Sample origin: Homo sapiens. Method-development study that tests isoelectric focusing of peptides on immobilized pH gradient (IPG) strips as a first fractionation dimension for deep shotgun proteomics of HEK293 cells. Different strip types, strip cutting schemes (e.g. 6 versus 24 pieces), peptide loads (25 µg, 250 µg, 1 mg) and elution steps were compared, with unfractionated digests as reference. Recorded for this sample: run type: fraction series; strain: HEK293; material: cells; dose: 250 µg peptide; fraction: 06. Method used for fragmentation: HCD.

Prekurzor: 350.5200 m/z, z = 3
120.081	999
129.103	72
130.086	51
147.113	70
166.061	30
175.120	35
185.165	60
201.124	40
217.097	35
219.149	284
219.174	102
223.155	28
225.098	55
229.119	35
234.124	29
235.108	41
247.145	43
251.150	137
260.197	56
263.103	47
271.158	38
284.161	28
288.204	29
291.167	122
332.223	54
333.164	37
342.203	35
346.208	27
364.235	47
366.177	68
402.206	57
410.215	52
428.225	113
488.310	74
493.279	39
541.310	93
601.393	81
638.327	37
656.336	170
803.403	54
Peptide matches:
1) FVFDLHSGK | 99%
Modifications: none
Formula: C50H72N12O13
Error: +3.8 ppm
Backbone bonds with an ion: 6 of 8
From protein: Endoplasmic reticulum resident protein 44 (ERP44, Q9BS26)
Organism: Homo sapiens
Precursor neutral mass: 1048.538 Da
Order taken from the database: F1-V2, S7-G8
Assignments:
F immonium 120.081
y1-18 129.103
y1-17 130.086
y1 147.113
internal DL-28 201.124
a2 219.149
internal LH-28 223.155
internal HS 225.098
internal DL 229.119
internal FD-28 235.108
b2 247.145
internal LH 251.150
internal FD 263.103
y5^2 271.158
y3 291.167
internal DLH 366.177
y7^2 402.206
y4-18 410.215
y4 428.225
y5 541.310
y6-18 638.327
y6 656.336
y7 803.403